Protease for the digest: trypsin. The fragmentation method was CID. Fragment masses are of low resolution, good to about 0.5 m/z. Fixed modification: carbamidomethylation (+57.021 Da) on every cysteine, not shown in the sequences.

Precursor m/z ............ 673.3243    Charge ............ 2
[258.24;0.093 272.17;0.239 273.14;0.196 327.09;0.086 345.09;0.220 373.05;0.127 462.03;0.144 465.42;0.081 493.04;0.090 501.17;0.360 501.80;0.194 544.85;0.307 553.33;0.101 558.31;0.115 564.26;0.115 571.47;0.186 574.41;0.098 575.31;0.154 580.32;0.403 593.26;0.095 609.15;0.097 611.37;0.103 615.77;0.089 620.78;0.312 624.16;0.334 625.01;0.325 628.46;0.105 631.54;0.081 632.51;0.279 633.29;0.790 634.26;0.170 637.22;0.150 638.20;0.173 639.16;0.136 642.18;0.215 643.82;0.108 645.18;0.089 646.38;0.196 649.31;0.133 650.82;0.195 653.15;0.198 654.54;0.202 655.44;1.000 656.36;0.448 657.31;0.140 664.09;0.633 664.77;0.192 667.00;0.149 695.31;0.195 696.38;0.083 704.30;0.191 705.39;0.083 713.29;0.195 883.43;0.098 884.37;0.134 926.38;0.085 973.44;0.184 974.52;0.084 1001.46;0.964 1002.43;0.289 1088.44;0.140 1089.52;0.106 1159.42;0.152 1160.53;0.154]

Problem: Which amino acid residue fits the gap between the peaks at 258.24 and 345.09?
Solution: The match is serine (S): gap 86.85, residue mass 87.03.

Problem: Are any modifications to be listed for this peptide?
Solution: No, none to report.

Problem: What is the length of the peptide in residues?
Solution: The peptide has 13 residues.

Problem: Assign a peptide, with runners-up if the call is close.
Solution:
  SVASPEAAPQCTK	99%

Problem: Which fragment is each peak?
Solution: 258.24 [b3], 327.09 [b4-H2O], 345.09 [b4], 501.17 [y9^2], 544.85 [y10^2], 580.32 [y11^2], 624.16 [b7-H2O], 633.29 [y5], 634.26 [y5 iso1], 642.18 [b7], 664.09 [precursor-H2O^2], 695.31 [b8-H2O], 696.38 [b8-H2O iso1], 704.30 [y6], 705.39 [y6 iso1], 713.29 [b8], 1001.46 [y9], 1002.43 [y9 iso1], 1088.44 [y10], 1089.52 [y10 iso1], 1159.42 [y11]

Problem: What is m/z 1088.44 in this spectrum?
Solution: At m/z 1088.44: y10, corresponding to the last 10 residues (SPEAAPQCTK), charge 1+.

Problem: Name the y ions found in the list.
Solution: y5, y6, y9, y10 and y11.

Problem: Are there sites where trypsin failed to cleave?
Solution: None were missed.